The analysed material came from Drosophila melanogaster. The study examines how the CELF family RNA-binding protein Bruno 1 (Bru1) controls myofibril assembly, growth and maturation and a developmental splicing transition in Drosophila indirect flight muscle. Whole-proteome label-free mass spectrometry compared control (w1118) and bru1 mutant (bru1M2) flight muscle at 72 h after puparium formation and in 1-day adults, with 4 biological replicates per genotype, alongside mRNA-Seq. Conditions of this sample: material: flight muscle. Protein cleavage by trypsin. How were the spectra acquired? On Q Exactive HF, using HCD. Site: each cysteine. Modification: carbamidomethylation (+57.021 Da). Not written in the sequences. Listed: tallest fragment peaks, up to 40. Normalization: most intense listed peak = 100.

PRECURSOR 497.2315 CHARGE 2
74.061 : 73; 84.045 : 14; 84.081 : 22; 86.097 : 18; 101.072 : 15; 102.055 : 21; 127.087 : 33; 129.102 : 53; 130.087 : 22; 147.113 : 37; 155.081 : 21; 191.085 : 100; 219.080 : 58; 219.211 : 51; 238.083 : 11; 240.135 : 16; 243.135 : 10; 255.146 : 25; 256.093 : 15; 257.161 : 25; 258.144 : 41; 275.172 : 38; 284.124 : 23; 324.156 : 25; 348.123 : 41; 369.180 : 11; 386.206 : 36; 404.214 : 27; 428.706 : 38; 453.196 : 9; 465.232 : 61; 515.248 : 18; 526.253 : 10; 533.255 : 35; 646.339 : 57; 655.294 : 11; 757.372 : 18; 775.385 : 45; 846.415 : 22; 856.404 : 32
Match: M[+15.9949]AELEEQK
Probability correct: 99%
Other contenders: n/a
Chemical formula: C40H68N10O17S
Mass error: -0.0 ppm
Backbone bonds with an ion: 7 of 7
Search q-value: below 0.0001
Protein: Glycerol-3-phosphate dehydrogenase (Gpo1, Q7K569)
Protein's organism: Drosophila melanogaster
Precursor neutral mass: 992.448 Da
Order taken from the database: none
Labelled peaks:
  84.045 imm(E-18)
  84.081 imm(K-17)
  86.097 imm(L/I)
  101.072 imm(Q)
  102.055 imm(E)
  129.102 y1-18
  130.087 y1-17
  147.113 y1
  155.081 b2-64
  191.085 a2
  219.080 b2
  243.135 int(EL)
  257.161 y2-18
  258.144 y2-17
  275.172 y2
  284.124 b3-64
  348.123 b3
  386.206 y3-18
  404.214 y3
  465.232 precursor-64^2
  515.248 y4-18
  526.253 b5-64
  533.255 y4
  646.339 y5
  655.294 b6-64
  757.372 y6-18
  775.385 y6
  846.415 y7